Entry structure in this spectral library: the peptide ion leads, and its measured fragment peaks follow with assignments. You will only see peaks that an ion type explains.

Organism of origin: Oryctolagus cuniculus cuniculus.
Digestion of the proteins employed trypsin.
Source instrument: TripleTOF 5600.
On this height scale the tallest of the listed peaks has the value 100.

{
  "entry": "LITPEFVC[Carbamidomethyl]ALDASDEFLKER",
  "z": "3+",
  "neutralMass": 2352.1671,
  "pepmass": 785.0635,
  "msms": [[120.080,43,"F immonium"],[133.043,19,"C(cam) immonium"],[175.118,21,"y1"],[199.108,49,"internal-TP"],[199.182,64,"a2"],[201.122,28,"internal-LD-CO"],[204.080,20,"internal-C[Carbamidomethyl]A-CO"],[215.141,14,"internal-IT"],[227.102,100,"internal-PE"],[227.178,26,"b2"],[229.120,15,"internal-LD"],[232.073,18,"internal-C[Carbamidomethyl]A"],[249.123,20,"internal-EF-CO"],[277.116,23,"internal-EF"],[304.160,18,"y2"],[331.142,13,"internal-VC[Carbamidomethyl]A"],[374.169,86,"internal-PEF"],[415.233,17,"y3-NH3"],[432.256,26,"y3"],[473.240,18,"internal-PEFV"],[475.220,17,"internal-TPEF"],[545.340,36,"y4"],[692.413,37,"y5"],[803.442,18,"y6-H2O"],[821.453,82,"y6"],[936.473,30,"y7"],[1023.507,46,"y8"],[1094.546,84,"y9"],[1209.577,92,"y10"],[1322.650,50,"y11"],[1393.715,29,"y12"]]
}
How sure: confident, 99%